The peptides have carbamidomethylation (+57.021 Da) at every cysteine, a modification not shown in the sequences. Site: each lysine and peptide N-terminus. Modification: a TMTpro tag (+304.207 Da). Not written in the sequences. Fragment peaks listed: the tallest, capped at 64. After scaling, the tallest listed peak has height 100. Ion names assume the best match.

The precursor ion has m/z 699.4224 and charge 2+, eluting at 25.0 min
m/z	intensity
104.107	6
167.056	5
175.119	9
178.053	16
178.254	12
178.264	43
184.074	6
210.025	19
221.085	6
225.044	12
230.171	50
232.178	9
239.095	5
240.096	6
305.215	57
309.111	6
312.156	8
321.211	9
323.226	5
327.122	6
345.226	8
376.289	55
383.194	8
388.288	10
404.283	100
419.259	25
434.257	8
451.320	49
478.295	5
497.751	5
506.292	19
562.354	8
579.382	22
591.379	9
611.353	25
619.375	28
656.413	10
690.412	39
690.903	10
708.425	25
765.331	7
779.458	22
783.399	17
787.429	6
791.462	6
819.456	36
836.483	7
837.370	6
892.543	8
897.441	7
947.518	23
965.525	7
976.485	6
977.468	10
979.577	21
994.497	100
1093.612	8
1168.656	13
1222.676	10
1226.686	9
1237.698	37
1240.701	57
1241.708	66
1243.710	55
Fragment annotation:
305.215  cleaved tag
419.259  b_1
451.320  y_1
478.295  a_2
506.292  b_2
562.354  y_2-NH3
579.382  y_2
591.379  a_3
619.375  b_3
690.412  b_4
690.903  precursor-NH3(2+)
708.425  y_3
779.458  y_4
791.462  a_5
819.456  b_5
892.543  y_5
947.518  b_6
979.577  y_6
Best hit: NSLAEQK [90%]
PTMs: only the fixed ones
Chemical formula: C48[13C]14H106N12[15N]4O19
Monoisotopic mass: 1396.8171 Da
Mass error: +9.4 ppm
Share of listed intensity explained: 32%
Cleavages seen: 6 of 6
Protein: Calcium-independent phospholipase A2-gamma (Pnpla8, Q8K1N1)
Precursor neutral mass: 1396.830 Da
Probably co-isolated: VPNGDCK [z=2] - y_2 611.353, y_4 783.399, b_5 787.429, y_5 897.441, y_6 994.497

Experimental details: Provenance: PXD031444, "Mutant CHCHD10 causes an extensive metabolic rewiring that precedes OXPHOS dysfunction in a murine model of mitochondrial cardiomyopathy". Species of origin: Mus musculus. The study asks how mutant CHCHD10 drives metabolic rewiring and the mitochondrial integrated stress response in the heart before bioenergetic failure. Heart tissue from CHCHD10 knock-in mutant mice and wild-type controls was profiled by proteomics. Conditions of this sample: material: heart. Digestion of the proteins employed trypsin. Run on Orbitrap Fusion Lumos, fragmented with HCD.